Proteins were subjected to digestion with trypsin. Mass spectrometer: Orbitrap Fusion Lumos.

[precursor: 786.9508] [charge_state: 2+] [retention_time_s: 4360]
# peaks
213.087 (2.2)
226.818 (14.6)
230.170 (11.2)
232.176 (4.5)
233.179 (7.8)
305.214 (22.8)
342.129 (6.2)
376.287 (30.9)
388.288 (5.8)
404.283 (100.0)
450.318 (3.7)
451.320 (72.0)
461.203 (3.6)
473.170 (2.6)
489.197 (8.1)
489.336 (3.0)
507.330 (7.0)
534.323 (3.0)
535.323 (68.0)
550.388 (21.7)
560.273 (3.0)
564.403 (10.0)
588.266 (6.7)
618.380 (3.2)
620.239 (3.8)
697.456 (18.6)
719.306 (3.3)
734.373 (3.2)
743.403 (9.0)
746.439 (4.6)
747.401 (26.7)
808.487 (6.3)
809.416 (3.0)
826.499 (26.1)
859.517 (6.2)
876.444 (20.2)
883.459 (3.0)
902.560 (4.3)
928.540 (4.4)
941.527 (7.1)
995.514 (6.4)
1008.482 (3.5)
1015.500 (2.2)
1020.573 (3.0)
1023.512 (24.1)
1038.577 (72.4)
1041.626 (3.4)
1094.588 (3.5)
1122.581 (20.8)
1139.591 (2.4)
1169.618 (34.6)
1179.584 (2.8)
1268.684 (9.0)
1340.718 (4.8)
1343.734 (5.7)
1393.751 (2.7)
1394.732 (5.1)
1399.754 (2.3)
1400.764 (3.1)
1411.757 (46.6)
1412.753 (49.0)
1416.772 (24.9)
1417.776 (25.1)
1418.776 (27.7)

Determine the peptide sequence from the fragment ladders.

Precursor neutral mass is 1571.887 Da (m/z 786.9508, charge state 2+).

With water plus a proton (19.018) as the starting point, the y ladder from the C-terminus reads:
y1 451.320: +432.302 = K(+304.21)
y2 550.388: +99.068 = V
y3 697.456: +147.068 = F
y4 826.499: +129.043 = E
y5 941.527: +115.028 = D
y6 1038.577: +97.050 = P
y7 1169.618: +131.041 = M
Gap between the last y ion and the whole peptide (MH+): 403.28 = V with the terminal +304.21

b ladder (N-terminus first), start = proton (1.007):
b1 404.283: +403.276 = V with the terminal +304.21
b2 535.323: +131.040 = M
b4 747.401: +212.078 = possibly D + P (order not shown)
b5 876.444: +129.043 = E
b6 1023.512: +147.068 = F
b7 1122.581: +99.069 = V
The whole peptide (MH+ - H2O) lies 432.30 above the last b ion, matching K(+304.21)

[TMTpro]-VMPDEFVK[TMTpro] is the matched peptide, and its calculated mass is 1571.888 Da.

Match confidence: high, 99%
Fragment matches: 404.283 -> b1, 1038.577 -> y6, 451.320 -> y1, 535.323 -> b2, 1169.618 -> y7, 376.287 -> a1, 747.401 -> b4, 826.499 -> y4, 1023.512 -> b6, 305.214 -> tag ion, 550.388 -> y2, 1122.581 -> b7, 876.444 -> b5, 697.456 -> y3, 489.197 -> internal PDEF, 941.527 -> y5, 507.330 -> a2, 588.266 -> internal PDEFV, 995.514 -> a6, 808.487 -> y4-H2O, 342.129 -> internal PDE, 1094.588 -> a7, 1020.573 -> y6-H2O, 473.170 -> internal MPDE, 213.087 -> internal PD